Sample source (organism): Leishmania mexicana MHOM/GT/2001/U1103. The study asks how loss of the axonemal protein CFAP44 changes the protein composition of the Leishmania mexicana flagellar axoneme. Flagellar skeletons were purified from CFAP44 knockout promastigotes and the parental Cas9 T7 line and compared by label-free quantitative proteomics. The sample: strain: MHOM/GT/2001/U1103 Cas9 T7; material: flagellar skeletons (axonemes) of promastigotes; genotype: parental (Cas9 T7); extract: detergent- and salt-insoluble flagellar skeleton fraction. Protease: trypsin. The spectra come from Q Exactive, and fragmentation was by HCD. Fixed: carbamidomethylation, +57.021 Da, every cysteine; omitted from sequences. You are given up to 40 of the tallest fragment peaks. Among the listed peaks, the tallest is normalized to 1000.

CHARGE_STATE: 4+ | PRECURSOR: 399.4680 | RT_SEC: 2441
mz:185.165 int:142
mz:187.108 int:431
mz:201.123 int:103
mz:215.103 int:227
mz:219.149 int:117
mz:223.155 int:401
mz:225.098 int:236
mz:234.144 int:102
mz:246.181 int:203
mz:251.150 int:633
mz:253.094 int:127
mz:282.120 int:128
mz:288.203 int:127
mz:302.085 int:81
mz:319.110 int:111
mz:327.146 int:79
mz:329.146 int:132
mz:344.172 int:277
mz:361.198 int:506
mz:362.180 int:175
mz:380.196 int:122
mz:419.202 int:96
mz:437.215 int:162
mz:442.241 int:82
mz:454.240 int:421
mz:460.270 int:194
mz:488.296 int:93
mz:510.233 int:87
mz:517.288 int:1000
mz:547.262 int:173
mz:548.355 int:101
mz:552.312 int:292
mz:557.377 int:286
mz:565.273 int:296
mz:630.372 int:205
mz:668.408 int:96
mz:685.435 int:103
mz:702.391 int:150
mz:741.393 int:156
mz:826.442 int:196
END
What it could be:
* SHGIDVIRGDIADVK, probability 0.90
Modified residues: none | Theoretical neutral mass: 1593.8475 Da | Precursor mass error: -2.9 ppm | Explained intensity: 8% | Bonds covered: 4 of 14 | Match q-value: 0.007 | Organism: Leishmania mexicana | Precursor neutral mass: 1593.843 Da
Assigned peaks: 225.098 = b2, 246.181 = y2, 282.120 = b3, 510.233 = b5
Another precursor seems to contribute: HLEGQLGVWR/3 at m/z 398.88, with 251.150 = b2, 361.198 = y2, 380.196 = b3, 437.215 = b4, 460.270 = y3, 517.288 = y4, 565.273 = b5, 630.372 = y5